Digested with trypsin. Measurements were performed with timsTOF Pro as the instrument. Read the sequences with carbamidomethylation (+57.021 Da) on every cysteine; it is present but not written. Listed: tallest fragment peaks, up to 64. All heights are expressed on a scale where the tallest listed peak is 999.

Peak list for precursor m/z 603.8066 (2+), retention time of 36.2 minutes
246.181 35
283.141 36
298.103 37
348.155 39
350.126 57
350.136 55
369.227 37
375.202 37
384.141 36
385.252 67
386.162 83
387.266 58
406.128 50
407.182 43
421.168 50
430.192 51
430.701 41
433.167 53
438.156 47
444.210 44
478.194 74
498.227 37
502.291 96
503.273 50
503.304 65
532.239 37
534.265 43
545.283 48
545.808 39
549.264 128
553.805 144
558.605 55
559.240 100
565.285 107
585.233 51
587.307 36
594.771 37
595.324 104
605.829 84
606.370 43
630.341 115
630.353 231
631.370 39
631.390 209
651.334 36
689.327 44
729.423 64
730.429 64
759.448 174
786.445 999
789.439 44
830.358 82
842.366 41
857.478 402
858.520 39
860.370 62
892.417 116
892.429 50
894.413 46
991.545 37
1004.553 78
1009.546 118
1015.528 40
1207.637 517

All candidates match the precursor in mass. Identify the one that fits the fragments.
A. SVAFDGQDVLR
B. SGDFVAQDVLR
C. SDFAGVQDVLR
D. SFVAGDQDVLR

Answer: C

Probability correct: 99%
Interpreted peaks:
mz,ion
350.136,b3
375.202,internal-FAGV
387.266,y3
421.168,b4
478.194,b5
502.291,y4
630.353,y5
729.423,y6
786.445,y7
857.478,y8
1004.553,y9
Apparently also in the isolation window: TPSYQFVPIR (2+, m/z 604.32): y3 385.252, y5 631.390, y6 759.448, y8 1009.546